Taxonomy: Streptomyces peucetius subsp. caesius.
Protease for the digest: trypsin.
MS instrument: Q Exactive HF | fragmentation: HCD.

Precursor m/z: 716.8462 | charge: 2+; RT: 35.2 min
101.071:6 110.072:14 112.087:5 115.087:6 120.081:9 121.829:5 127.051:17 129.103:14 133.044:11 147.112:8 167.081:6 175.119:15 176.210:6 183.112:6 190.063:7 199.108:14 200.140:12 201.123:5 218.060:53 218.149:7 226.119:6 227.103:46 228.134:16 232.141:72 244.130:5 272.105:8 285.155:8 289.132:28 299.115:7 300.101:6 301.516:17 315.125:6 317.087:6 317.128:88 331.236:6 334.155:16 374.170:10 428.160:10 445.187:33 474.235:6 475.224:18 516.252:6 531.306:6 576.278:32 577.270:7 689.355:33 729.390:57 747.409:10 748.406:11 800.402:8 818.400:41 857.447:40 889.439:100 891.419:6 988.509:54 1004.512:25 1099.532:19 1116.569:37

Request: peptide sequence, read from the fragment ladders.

Precursor record: m/z 716.8462 | charge 2+ | neutral mass 1431.678 Da.

y ladder (C-terminus first), start = water + proton (19.018):
y1 175.119: +156.101 = R
y2 232.141: +57.022 = G
y? 475.224: +243.083 = possibly D + Q, or E + N, or G + W (order not shown)
y? 576.278: +101.054 = T
y? 689.355: +113.077 = L/I
y? 818.400: +129.045 = E
y? 889.439: +71.039 = A
y? 988.509: +99.070 = V
y? 1116.569: +128.060 = Q
From: last y ion; to: whole peptide (MH+); difference: 316.12 = possibly C(+57.02) + R (order not shown)

We read the b series from the N-terminus, starting from a proton (1.007):
b2 218.060: +217.053 = possibly C(+57.02) + G (order not shown)
b3 317.128: +99.068 = V
b4 445.187: +128.059 = Q

From these steps alone: {217.053}VQVAELT{243.083}GR. L is written for L/I.

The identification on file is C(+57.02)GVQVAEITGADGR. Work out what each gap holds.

Gap 217.053 -> C(+57.02)G (217.052)
Gap 243.083 -> GAD (243.086)
Total: 1431.678 Da calculated, 1431.678 Da from the precursor.

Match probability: 0.99
Fragment ions: 101.071 is imm. Q, 112.087 is imm. R-NH3, 133.044 is a1, 175.119 is y1, 190.063 is a2, 200.140 is int VQ-CO, 218.060 is b2, 228.134 is int VQ, 232.141 is y2, 285.155 is int GVQ, 289.132 is a3, 299.115 is b3-H2O, 317.128 is b3, 428.160 is b4-NH3, 445.187 is b4, 475.224 is y5, 576.278 is y6, 689.355 is y7, 818.400 is y8, 889.439 is y9, 988.509 is y10, 1099.532 is y11-NH3, 1116.569 is y11